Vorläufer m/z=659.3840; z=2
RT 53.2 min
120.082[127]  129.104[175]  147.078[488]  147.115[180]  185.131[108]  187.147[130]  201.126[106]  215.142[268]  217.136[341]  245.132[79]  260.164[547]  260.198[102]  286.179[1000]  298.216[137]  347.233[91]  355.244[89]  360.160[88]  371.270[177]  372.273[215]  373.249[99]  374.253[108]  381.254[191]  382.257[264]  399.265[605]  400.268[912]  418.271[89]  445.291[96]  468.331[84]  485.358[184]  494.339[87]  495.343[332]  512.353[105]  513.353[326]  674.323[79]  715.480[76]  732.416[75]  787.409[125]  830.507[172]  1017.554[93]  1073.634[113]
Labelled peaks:
147.115,y1
260.198,y2
347.233,y3
418.271,y4
715.480,y7
830.507,y8
1073.634,y10
245.132,b2
360.160,b3
674.323,b6
787.409,b7
129.104,y1-H2O
217.136,a2
120.082,immonium F
Proposed peptides: {"(+26)-AFDKDAIIASLK": "fairly high, 85%"}
Modifications: an acetaldehyde adduct on the N-terminus; Theoretical neutral mass: 1316.7340 Da; Precursor mass error: +14.7 ppm; Backbone bonds with an ion: 10 of 11; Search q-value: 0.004; Observed mass: 1316.753 Da; Order not fixed by the main ion series: A1-F2

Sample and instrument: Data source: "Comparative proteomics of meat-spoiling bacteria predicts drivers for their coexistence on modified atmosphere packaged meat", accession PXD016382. The sample: material: bacterial cells; medium: meat simulation medium; time: exponential growth phase. Enzyme used for proteolysis: trypsin. Data were collected with HCD fragmentation on Q Exactive HF-X.